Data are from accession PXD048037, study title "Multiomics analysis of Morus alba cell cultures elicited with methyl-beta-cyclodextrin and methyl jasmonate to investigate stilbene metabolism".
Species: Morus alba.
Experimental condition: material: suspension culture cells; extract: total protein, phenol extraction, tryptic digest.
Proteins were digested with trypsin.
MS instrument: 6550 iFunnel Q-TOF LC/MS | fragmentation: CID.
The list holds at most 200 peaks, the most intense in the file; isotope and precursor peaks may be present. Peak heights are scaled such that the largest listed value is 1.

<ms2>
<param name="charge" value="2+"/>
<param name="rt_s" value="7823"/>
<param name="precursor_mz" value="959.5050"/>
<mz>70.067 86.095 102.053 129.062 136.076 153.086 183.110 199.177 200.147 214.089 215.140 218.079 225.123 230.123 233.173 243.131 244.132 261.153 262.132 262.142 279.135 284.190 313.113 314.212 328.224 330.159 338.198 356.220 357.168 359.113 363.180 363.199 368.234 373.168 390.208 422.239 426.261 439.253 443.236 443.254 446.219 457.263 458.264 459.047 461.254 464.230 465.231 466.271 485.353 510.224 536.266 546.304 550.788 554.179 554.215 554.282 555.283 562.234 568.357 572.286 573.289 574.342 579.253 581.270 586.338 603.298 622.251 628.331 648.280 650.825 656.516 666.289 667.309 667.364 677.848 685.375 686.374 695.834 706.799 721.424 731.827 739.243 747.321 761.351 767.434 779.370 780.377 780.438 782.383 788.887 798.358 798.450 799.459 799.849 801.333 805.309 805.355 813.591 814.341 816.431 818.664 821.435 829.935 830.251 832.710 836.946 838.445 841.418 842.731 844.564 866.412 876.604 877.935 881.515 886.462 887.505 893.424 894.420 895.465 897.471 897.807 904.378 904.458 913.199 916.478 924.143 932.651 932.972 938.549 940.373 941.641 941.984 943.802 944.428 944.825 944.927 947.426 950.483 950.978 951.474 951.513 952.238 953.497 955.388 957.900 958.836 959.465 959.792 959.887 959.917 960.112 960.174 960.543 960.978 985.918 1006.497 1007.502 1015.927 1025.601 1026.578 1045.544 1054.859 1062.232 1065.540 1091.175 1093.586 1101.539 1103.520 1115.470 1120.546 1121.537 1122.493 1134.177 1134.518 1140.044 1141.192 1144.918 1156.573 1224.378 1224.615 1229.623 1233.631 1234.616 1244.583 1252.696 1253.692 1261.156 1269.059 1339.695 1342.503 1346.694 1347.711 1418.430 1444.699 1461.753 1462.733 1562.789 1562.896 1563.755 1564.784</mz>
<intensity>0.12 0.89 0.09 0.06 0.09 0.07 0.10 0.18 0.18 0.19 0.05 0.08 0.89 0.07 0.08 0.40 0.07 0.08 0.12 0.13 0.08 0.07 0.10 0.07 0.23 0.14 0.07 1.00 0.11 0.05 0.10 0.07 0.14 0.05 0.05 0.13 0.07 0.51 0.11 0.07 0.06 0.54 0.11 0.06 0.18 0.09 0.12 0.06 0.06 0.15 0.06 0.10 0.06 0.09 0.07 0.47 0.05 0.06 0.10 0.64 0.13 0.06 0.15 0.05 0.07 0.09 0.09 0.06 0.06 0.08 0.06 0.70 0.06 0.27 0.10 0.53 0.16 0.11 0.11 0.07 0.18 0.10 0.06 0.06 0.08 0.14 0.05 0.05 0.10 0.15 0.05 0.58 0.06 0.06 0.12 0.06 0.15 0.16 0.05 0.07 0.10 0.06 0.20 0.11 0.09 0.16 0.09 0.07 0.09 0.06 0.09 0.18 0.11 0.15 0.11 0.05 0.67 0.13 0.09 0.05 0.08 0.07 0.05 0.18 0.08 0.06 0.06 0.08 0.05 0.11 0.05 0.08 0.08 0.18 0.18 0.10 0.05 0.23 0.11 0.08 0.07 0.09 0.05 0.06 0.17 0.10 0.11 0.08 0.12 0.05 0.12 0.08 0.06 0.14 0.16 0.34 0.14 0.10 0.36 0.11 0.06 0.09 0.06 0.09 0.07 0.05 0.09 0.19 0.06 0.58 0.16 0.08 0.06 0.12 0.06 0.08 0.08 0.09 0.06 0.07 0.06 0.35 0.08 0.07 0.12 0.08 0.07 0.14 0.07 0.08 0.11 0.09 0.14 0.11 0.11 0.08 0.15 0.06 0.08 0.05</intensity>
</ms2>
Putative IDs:
#1 (ac)-SLLTDLLNLNLSDTTDK (confident, 99%)
Chemical formula: C82H140N20O32
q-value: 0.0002
Precursor neutral mass: 1916.995 Da
Annotation:
| m/z | ion |
|---|---|
| 86.095 | Imm-L/I |
| 102.053 | a1 |
| 215.140 | a2 |
| 225.123 | b2-H2O |
| 243.131 | b2 |
| 244.132 | b2 M+1 |
| 262.142 | y2 |
| 328.224 | a3 |
| 356.220 | b3 |
| 363.180 | y3 |
| 439.253 | b4-H2O |
| 446.219 | y4-H2O |
| 457.263 | b4 |
| 458.264 | b4 M+1 |
| 464.230 | y4 |
| 554.282 | b5-H2O |
| 555.283 | b5-H2O M+1 |
| 562.234 | y5-NH3 |
| 572.286 | b5 |
| 573.289 | b5 M+1 |
| 579.253 | y5 |
| 648.280 | y6-H2O |
| 666.289 | y6 |
| 667.364 | b6-H2O |
| 685.375 | b6 |
| 686.374 | b6 M+1 |
| 761.351 | y7-H2O |
| 779.370 | y7 |
| 780.377 | y7 M+1 |
| 780.438 | b7-H2O |
| 798.450 | b7 |
| 799.459 | b7 M+1 |
| 829.935 | y15-NH3^2 |
| 838.445 | y15^2 |
| 886.462 | y16-NH3^2 |
| 893.424 | y8 |
| 894.420 | y8 M+1 |
| 895.465 | b8-NH3 |
| 950.483 | p-H2O^2 |
| 950.978 | p-H2O^2 M+1 |
| 951.474 | p-H2O^2 M+2 |
| 1006.497 | y9 |
| 1007.502 | y9 M+1 |
| 1025.601 | b9 |
| 1103.520 | y10-NH3 |
| 1120.546 | y10 |
| 1233.631 | y11 |
| 1252.696 | b11 |
| 1253.692 | b11 M+1 |
| 1346.694 | y12 |
| 1444.699 | y13-NH3 |
| 1461.753 | y13 |
| 1562.789 | y14 |